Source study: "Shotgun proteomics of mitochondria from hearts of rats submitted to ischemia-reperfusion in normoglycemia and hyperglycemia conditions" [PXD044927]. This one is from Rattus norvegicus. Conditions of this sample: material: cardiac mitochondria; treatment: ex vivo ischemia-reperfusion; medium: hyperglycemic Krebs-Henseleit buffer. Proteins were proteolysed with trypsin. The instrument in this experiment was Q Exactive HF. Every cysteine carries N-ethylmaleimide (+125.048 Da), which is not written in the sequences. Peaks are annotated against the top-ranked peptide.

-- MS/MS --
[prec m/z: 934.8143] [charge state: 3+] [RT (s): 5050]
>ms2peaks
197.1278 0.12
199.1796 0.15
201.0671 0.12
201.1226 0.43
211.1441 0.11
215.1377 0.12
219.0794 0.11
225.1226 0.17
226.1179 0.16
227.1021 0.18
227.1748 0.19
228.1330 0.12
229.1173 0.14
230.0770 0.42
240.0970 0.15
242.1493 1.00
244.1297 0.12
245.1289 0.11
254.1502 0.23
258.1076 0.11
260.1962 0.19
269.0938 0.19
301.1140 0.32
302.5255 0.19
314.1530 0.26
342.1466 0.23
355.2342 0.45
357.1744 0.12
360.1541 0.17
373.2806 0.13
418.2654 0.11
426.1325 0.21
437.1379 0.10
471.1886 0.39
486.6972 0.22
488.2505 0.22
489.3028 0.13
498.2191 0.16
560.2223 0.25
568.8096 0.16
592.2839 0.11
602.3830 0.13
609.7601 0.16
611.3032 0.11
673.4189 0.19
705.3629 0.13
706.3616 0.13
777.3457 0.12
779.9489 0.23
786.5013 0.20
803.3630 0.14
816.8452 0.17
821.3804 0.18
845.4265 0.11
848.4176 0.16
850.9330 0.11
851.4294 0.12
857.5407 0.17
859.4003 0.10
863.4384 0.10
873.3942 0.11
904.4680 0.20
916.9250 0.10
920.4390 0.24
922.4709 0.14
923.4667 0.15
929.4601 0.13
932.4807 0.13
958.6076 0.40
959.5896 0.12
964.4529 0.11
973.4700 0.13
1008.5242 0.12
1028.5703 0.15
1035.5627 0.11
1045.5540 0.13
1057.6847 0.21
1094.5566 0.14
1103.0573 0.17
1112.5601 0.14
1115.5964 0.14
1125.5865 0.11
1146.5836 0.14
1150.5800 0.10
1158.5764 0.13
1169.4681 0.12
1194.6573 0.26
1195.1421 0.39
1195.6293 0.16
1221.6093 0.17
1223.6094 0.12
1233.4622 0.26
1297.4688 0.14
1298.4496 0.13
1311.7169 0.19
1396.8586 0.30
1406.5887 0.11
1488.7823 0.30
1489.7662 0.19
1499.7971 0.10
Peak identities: 260.1962 y2 | 418.2654 y4 | 489.3028 y5 | 602.3830 y6 | 673.4189 y7 | 786.5013 y8 | 857.5407 y9 | 958.6076 y10 | 1396.8586 y14 | 1194.6573 y23^2 | 230.0770 b2 | 301.1140 b3 | 486.6972 b9^2 | 560.2223 b10^2 | 609.7601 b11^2 | 1406.5887 b13 | 816.8452 b15^2 | 873.3942 b16^2 | 1221.6093 b24^2 | 201.1226 y4-NH3^2 | 964.4529 b18-H2O^2 | 242.1493 int(IAG)
Match: NDANPETHAFVTSPEIVTALAIAGTLK with a sodium ion in place of a proton (+21.982 Da) (unlocalised)
Assignment confidence: 90%
Alternative assignments: nothing close